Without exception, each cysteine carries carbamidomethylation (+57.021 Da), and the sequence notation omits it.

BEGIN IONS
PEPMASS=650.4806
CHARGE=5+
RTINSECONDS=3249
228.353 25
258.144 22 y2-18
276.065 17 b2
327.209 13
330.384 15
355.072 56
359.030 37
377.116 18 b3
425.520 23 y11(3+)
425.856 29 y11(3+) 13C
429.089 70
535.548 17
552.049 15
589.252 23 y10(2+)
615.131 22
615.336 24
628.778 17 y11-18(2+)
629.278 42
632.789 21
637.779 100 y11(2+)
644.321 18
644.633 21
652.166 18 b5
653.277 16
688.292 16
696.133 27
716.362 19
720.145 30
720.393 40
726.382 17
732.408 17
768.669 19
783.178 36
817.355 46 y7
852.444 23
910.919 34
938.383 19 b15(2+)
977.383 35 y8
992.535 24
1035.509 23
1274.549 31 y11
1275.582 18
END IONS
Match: CDTCDMNVHKQCVINVPSLCGMDHTEK
Probability: 0.90
PTMs: only the fixed ones | Precursor mass error: +0.6 ppm | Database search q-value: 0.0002 | Protein match: Protein kinase C (Prkca, Q4VA93) | Location: 132-158 | Species: Mus musculus | Precursor neutral mass: 3247.367 Da | Order not fixed by the main ion series: C1-D2, C4-D5, M6-N15, S18-L19, G21-K27

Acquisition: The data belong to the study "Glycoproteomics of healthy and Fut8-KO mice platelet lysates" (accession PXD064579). The material is from Mus musculus. Experimental condition: material: platelet lysate; extract: HILIC glycopeptide enrichment of tryptic peptides. Enzyme used for proteolysis: trypsin. Instrument: Orbitrap Exploris 480 (fragmentation by HCD).